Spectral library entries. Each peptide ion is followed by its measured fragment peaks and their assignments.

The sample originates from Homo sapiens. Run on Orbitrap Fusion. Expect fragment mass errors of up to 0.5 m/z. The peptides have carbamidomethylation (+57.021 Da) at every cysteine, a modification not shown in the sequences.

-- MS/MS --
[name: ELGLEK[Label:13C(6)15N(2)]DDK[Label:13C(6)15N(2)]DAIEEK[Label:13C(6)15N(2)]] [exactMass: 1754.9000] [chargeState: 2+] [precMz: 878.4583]
m/z (Th) | relative abundance | ion
--- | --- | ---
155.2 | 34 | y1
215.2 | 58 | a2
225.2 | 31 | b2-H2O
243.2 | 28 | b2
248.2 | 30 | 
266.2 | 50 | y2-H2O
284.2 | 54 | y2
300.2 | 57 | b3
367.3 | 27 | 
385.3 | 18 | a4
395.3 | 73 | b4-H2O
413.3 | 51 | b4 or y3
597.4 | 40 | y5
598.5 | 17 | y5 iso1
607.8 | 20 | y10 2+
672.5 | 22 | y11 2+ or b12 2+
712.5 | 18 | y6
757.3 | 46 | y13 2+
758.0 | 29 | 
801.6 | 18 | b14 2+
802.5 | 17 | 
814.5 | 22 | 
848.5 | 22 | y7
860.7 | 31 | 
869.4 | 100 | prec-H2O 2+
870.0 | 97 | 
908.5 | 18 | b8
931.5 | 22 | 
963.5 | 25 | y8
1060.5 | 21 | y9-H2O
1078.5 | 50 | y9
1079.5 | 24 | y9 iso1
1214.6 | 54 | y10
1215.6 | 26 | y10 iso1
1230.6 | 27 | b11
1325.6 | 28 | y11-H2O or b12-H2O
1326.6 | 18 | 
1343.6 | 63 | y11
1344.6 | 41 | y11 iso1
1472.7 | 18 | b13
Probability: 0.99

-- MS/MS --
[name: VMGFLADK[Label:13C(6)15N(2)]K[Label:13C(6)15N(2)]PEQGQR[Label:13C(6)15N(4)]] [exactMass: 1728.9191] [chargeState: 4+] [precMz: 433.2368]
m/z (Th) | relative abundance | ion
--- | --- | ---
155.0 | 50 | 
157.1 | 22 | y2 2+
177.1 | 56 | 
185.1 | 37 | y1
201.1 | 21 | 
203.1 | 14 | a2
205.0 | 15 | 
234.1 | 24 | 
242.1 | 24 | 
252.1 | 18 | 
262.1 | 47 | 
265.1 | 13 | 
266.1 | 25 | 
283.2 | 15 | 
313.2 | 31 | y2
330.5 | 26 | 
331.2 | 16 | 
370.1 | 12 | y3
396.3 | 12 | 
421.2 | 14 | 
441.2 | 13 | 
467.3 | 33 | 
468.2 | 14 | 
485.2 | 12 | 
498.4 | 18 | y4
563.2 | 39 | 
564.2 | 15 | 
578.3 | 20 | 
589.3 | 17 | 
591.8 | 16 | y10 2+
595.3 | 17 | 
596.4 | 12 | 
660.3 | 23 | 
661.2 | 14 | 
708.4 | 23 | 
709.4 | 11 | 
724.3 | 100 | y6
725.3 | 33 | y6 iso1
752.3 | 15 | 
860.4 | 13 | y7
Probability: 0.99

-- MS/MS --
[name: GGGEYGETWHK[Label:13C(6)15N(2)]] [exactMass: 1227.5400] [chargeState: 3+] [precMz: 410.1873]
m/z (Th) | relative abundance | ion
--- | --- | ---
115.1 | 27 | b2
120.1 | 10 | 
129.1 | 11 | 
130.1 | 12 | 
136.1 | 100 | imm. Y
137.1 | 42 | 
141.1 | 19 | 
147.1 | 7 | y2 2+
155.1 | 18 | y1
156.0 | 10 | 
159.0 | 34 | imm. W
175.1 | 7 | 
183.1 | 7 | 
185.1 | 10 | 
187.1 | 24 | 
221.1 | 10 | 
244.1 | 6 | 
247.1 | 16 | 
264.1 | 10 | 
265.1 | 9 | 
274.2 | 19 | y2-H2O
275.1 | 8 | 
280.2 | 8 | 
288.1 | 7 | 
290.1 | 6 | y4 2+
292.2 | 34 | y2
324.1 | 12 | 
365.3 | 6 | 
375.1 | 10 | 
383.3 | 11 | y6 2+
393.2 | 20 | 
425.1 | 8 | 
456.2 | 7 | 
478.2 | 9 | y3
579.3 | 14 | y4
583.3 | 10 | 
611.3 | 7 | 
747.3 | 8 | y6-H2O
765.3 | 24 | y6
766.3 | 9 | y6 iso1
Probability: 0.99